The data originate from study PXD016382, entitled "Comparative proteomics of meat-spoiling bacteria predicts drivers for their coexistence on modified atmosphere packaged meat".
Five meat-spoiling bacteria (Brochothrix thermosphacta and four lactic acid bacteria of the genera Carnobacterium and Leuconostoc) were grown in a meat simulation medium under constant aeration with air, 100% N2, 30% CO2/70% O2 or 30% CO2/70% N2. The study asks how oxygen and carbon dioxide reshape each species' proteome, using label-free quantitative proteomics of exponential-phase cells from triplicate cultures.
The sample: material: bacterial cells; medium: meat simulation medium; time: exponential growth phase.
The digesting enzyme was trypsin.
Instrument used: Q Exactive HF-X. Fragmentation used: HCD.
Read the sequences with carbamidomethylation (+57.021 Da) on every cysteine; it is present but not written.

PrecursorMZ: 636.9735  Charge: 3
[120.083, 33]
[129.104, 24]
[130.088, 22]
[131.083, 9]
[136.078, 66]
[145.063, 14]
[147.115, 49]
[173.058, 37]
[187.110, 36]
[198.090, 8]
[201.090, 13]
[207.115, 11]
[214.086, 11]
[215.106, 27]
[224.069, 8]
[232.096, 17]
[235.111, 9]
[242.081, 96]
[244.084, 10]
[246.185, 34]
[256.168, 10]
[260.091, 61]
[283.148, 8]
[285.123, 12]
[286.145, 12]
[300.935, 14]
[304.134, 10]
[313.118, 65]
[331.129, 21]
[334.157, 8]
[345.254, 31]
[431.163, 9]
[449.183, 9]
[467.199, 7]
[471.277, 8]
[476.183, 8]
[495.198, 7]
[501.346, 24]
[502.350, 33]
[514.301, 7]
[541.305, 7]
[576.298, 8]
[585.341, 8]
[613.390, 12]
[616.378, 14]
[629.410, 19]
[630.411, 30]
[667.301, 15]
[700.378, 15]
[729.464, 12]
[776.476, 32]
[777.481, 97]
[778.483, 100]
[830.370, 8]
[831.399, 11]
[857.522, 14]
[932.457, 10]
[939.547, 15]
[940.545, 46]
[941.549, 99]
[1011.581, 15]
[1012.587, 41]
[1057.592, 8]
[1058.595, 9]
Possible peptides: {"HAGLQCYFTMDAGPNVK": "confident"}
Formula: C83H125N23O25S2; Precursor error: +17.2 ppm; Intensity explained: 20%; Source protein: diphosphomevalonate decarboxylase (mvaD, A0AAW8R687); Position in protein: 271-287; Protein's organism: Carnobacterium divergens; Order not shown by the fragments: H1-C6, G13-N15
Annotated peaks: 120.083 immonium F, 129.104 y_1-H2O, 130.088 y_1-NH3, 136.078 immonium Y, 147.115 y_1, 246.185 y_2, 334.157 b_6^2, 514.301 y_5, 585.341 y_6, 667.301 b_6, 700.378 y_7, 830.370 b_7, 831.399 y_8, 932.457 y_9